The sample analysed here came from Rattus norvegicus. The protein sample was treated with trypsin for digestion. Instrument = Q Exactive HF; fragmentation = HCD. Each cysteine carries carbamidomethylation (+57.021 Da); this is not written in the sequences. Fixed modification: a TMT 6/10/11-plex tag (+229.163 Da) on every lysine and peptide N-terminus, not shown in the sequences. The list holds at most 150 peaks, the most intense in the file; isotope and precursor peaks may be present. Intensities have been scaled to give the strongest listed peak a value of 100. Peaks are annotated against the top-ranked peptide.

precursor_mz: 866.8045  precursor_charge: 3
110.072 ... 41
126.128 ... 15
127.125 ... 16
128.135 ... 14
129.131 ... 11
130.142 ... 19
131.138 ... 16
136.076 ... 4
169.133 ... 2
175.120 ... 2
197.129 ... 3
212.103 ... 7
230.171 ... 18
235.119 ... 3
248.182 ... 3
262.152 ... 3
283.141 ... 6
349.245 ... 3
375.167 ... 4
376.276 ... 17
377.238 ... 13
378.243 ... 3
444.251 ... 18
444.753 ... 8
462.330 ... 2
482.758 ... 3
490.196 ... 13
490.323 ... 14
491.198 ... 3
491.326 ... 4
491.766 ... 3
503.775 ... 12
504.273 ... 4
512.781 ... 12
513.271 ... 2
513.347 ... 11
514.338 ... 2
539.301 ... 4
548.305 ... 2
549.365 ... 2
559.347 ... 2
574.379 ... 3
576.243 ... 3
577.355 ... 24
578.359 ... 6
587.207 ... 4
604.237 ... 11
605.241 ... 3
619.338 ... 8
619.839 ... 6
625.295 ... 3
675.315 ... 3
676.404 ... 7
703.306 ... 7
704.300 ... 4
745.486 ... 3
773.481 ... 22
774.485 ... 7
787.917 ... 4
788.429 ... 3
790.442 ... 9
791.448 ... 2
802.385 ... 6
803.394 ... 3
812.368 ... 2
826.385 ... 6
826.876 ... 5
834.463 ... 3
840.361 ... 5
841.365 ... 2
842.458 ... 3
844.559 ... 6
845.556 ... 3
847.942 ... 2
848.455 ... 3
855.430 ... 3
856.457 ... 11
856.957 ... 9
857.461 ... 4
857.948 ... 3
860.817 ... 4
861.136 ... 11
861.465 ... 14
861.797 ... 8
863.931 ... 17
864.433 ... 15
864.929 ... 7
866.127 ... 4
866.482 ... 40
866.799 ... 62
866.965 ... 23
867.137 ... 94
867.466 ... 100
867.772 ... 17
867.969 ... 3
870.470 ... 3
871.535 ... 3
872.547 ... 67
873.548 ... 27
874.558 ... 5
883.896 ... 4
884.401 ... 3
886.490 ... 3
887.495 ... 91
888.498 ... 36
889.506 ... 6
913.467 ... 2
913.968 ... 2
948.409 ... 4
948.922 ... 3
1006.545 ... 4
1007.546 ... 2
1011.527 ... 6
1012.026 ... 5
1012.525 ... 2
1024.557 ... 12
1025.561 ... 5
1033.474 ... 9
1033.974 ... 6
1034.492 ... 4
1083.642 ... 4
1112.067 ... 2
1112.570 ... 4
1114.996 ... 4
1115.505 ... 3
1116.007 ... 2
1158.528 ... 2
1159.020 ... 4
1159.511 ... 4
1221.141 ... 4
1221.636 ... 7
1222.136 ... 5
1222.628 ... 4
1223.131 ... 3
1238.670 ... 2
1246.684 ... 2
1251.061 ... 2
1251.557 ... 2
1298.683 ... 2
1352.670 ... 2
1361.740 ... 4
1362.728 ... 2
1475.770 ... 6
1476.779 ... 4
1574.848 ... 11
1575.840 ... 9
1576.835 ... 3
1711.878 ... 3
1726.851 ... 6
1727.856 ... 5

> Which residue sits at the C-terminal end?
It is lysine (K).

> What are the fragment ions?
376.28: y1+, 676.40: y3+, 790.44: y4+, 887.50: y5+, 444.25: y5++, 1024.56: y6+, 512.78: y6++, 619.34: y8++, 1726.85: y12+, 863.93: y12++, 913.47: y13++, 1011.53: y15++, 377.24: b1+, 490.32: b2+, 577.36: b3+, 773.48: b5+, 872.55: b6+, 1083.64: b8+, 1361.74: b10+, 1475.77: b11+, 1574.85: b12+, 856.46: b13++, 1112.07: b17++, 870.47: y5-NH3+, 559.35: b3-H2O+, 847.94: b13-NH3++, 349.25: a1+, 462.33: a2+, 549.37: a3+, 745.49: a5+, 861.14: precursor-NH3+++, 866.80: precursor+++, 169.13: int(PV-CO), 197.13: int(PV), 212.10: int(PN), 235.12: int(HP), 375.17: int(PNY), 490.20: int(PNYD), 604.24: int(PNYDN), 703.31: int(PNYDNV), 110.07: imm(H), 136.08: imm(Y), 230.17: tag ion, 126.13: reporter, 127.13: reporter, 128.14: reporter, 129.13: reporter, 130.14: reporter, 131.14: reporter, 378.24: b1+ 13C, 444.75: y5++ 13C, 491.20: int(PNYD) 13C, 491.33: b2+ 13C, 578.36: b3+ 13C, 605.24: int(PNYDN) 13C, 619.84: y8++ 13C, 774.49: b5+ 13C, 791.45: y4+ 13C, 856.96: b13++ 13C, 857.46: b13++ 13C2, 861.47: precursor-NH3+++ 13C, 861.80: precursor-NH3+++ 13C2, 864.43: y12++ 13C, 864.93: y12++ 13C2, 867.14: precursor+++ 13C, 867.47: precursor+++ 13C2, 873.55: b6+ 13C, 874.56: b6+ 13C2, 888.50: y5+ 13C, 889.51: y5+ 13C2, 913.97: y13++ 13C, 1012.03: y15++ 13C, 1012.53: y15++ 13C2, 1025.56: y6+ 13C, 1112.57: b17++ 13C, 1476.78: b11+ 13C, 1575.84: b12+ 13C, 1576.84: b12+ 13C2, 1727.86: y12+ 13C

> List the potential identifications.
1) FLSPVVPNYDNVHPNYHK (prob. 99%)

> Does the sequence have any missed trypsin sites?
Zero missed sites.